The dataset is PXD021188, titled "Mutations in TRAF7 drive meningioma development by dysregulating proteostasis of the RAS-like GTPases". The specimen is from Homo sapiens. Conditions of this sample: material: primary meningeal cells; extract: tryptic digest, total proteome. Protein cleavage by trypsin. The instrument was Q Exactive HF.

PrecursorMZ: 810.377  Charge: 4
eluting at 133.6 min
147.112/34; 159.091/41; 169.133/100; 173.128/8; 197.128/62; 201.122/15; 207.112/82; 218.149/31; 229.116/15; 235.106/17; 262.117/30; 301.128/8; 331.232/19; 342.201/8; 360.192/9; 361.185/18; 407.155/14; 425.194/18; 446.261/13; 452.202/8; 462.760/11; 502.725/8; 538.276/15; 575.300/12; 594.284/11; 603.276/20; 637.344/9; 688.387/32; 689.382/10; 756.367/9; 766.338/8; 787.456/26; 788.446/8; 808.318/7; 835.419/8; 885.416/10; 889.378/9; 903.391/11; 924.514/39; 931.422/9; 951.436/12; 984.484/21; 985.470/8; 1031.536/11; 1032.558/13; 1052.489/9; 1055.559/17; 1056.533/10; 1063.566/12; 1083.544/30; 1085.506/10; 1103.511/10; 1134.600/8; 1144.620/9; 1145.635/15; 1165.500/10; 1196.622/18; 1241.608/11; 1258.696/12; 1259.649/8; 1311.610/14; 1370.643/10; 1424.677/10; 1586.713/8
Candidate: AYPVYQDYHTVWESEEWMHVLEDIAK
Confidence: good
Modified residues: none
Calculated monoisotopic mass: 3237.4754 Da
Bond coverage: 12 of 25
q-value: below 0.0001
Protein: COMM domain-containing protein 8 (COMMD8, Q9NX08)
Precursor neutral mass: 3237.479 Da
Peak assignments:
147.112/34 "y1"; 159.091/41 "W immonium"; 169.133/100 "unknown"; 173.128/8 "unknown"; 197.128/62 "unknown"; 201.122/15 "y2-NH3"; 207.112/82 "a2"; 218.149/31 "y2"; 229.116/15 "unknown"; 235.106/17 "b2"; 262.117/30 "unknown"; 301.128/8 "unknown"; 331.232/19 "y3"; 342.201/8 "internal VLE"; 360.192/9 "internal YPV"; 361.185/18 "unknown"; 407.155/14 "internal YQD"; 425.194/18 "unknown"; 446.261/13 "y4"; 452.202/8 "unknown"; 462.760/11 "y8++"; 502.725/8 "unknown"; 538.276/15 "unknown"; 575.300/12 "y5"; 594.284/11 "b5"; 603.276/20 "internal PVYQD"; 637.344/9 "unknown"; 688.387/32 "y6"; 689.382/10 "unknown"; 756.367/9 "unknown"; 766.338/8 "internal PVYQDY"; 787.456/26 "y7"; 788.446/8 "unknown"; 808.318/7 "unknown"; 835.419/8 "unknown"; 885.416/10 "unknown"; 889.378/9 "unknown"; 903.391/11 "unknown"; 924.514/39 "y8"; 931.422/9 "unknown"; 951.436/12 "y15++"; 984.484/21 "unknown"; 985.470/8 "unknown"; 1031.536/11 "unknown"; 1032.558/13 "unknown"; 1052.489/9 "unknown"; 1055.559/17 "y9"; 1056.533/10 "unknown"; 1063.566/12 "unknown"; 1083.544/30 "unknown"; 1085.506/10 "unknown"; 1103.511/10 "unknown"; 1134.600/8 "unknown"; 1144.620/9 "unknown"; 1145.635/15 "unknown"; 1165.500/10 "unknown"; 1196.622/18 "unknown"; 1241.608/11 "unknown"; 1258.696/12 "unknown"; 1259.649/8 "unknown"; 1311.610/14 "unknown"; 1370.643/10 "unknown"; 1424.677/10 "unknown"; 1586.713/8 "unknown"